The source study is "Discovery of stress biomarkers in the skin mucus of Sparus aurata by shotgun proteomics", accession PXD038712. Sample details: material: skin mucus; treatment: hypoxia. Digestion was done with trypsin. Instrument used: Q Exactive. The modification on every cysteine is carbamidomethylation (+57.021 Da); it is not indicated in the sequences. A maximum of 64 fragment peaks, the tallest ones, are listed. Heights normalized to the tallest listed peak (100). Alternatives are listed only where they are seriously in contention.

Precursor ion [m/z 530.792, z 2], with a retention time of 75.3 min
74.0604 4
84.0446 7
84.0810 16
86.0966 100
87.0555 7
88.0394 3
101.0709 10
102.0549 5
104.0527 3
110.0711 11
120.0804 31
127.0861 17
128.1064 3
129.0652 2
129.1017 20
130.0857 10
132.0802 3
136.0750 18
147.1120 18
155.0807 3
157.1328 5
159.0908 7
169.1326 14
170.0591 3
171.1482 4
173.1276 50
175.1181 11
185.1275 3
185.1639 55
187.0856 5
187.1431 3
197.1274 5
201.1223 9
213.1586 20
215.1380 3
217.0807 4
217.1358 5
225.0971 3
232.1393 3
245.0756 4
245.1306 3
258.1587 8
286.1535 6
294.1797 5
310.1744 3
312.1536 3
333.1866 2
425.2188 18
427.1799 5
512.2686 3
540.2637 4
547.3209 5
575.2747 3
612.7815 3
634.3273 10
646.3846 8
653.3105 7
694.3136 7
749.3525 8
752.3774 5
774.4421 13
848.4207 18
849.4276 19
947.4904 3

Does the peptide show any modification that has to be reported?
No reportable modification.

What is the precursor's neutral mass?
It is 1059.569 Da, since (m/z − 1.00728) × 2 gives that value.

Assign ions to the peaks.
y1 +R at 175.1181; y5 at 634.3273; y6 +D at 749.3525; y7 +V at 848.4207; y8 +V at 947.4904; b2 +IV at 213.1586; a2 at 185.1639; imm(L/I) at 86.0966; imm(D) at 88.0394; imm(W) at 159.0908; y7 isotope at 849.4276

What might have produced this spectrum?
#1 IVVDSSVWR (firm)

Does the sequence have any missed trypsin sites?
It has none.